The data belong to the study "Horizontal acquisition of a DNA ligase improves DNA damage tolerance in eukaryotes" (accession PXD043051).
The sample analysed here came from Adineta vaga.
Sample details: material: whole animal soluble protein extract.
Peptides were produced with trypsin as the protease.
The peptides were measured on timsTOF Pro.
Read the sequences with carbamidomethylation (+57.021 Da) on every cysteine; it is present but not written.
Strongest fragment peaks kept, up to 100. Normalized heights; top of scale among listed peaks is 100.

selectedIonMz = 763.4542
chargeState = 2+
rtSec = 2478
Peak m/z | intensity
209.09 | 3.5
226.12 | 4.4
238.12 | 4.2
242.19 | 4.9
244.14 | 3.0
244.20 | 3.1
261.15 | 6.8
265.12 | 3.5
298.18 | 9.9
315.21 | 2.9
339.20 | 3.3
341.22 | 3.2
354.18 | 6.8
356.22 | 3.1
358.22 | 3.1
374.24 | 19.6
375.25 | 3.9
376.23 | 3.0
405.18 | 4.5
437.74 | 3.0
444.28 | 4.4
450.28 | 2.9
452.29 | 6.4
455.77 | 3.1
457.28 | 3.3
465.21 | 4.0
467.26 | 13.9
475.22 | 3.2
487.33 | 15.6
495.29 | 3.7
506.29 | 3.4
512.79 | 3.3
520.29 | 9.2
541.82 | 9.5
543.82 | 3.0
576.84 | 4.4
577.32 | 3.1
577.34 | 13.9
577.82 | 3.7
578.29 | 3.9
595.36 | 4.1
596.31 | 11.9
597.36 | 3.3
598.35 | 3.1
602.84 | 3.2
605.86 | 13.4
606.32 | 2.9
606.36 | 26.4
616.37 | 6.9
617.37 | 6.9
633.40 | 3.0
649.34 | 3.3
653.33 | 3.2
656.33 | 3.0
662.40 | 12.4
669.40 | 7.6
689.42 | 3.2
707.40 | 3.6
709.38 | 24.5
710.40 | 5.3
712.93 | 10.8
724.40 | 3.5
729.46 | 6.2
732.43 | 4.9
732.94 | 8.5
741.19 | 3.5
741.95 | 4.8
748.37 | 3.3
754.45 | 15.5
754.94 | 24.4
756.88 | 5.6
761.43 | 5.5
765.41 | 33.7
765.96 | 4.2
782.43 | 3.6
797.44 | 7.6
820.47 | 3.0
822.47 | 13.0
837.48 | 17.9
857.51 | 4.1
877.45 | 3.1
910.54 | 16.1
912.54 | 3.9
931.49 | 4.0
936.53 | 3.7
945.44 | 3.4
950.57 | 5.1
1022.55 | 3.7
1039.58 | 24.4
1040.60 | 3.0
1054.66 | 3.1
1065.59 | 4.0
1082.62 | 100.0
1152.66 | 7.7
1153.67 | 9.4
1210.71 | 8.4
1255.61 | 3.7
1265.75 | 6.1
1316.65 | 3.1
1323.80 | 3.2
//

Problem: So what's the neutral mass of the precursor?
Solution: Result 1524.894 Da; calc: (m/z − 1.00728) × 2.

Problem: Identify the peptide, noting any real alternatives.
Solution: TTIKPQQLEILNK 99%

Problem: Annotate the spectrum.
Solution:
261.15 → y2
374.24 → y3
487.33 → y4
616.37 → y5
729.46 → y6
857.51 → y7
1082.62 → y9
541.82 → y9²⁺
1210.71 → y10
605.86 → y10²⁺
1323.80 → y11
662.40 → y11²⁺
712.93 → y12²⁺
444.28 → b4
669.40 → b6
797.44 → b7
910.54 → b8
455.77 → b8²⁺
1039.58 → b9
520.29 → b9²⁺
1152.66 → b10
576.84 → b10²⁺
1265.75 → b11
356.22 → y6-H2O²⁺
1065.59 → y9-NH3
597.36 → y10-NH3²⁺
298.18 → b3-H2O
1022.55 → b9-NH3
754.45 → prec-H2O²⁺
754.94 → prec-NH3²⁺
226.12 → PQ internal
242.19 → IK internal
341.22 → ILN internal
354.18 → PQQ internal
467.26 → PQQL internal
596.31 → PQQLE internal
709.38 → PQQLEI internal
1153.67 → b10 M+1

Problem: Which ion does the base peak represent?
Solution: At m/z 1082.62: y9, corresponding to the last 9 residues (PQQLEILNK), charge 1+.

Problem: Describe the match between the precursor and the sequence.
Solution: Theory gives m/z 763.4510; the error is then +4.1 ppm.

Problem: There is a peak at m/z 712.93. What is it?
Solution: m/z: 712.93 | Ion: y12²⁺ | Description: the last 12 residues (TIKPQQLEILNK), charge 2+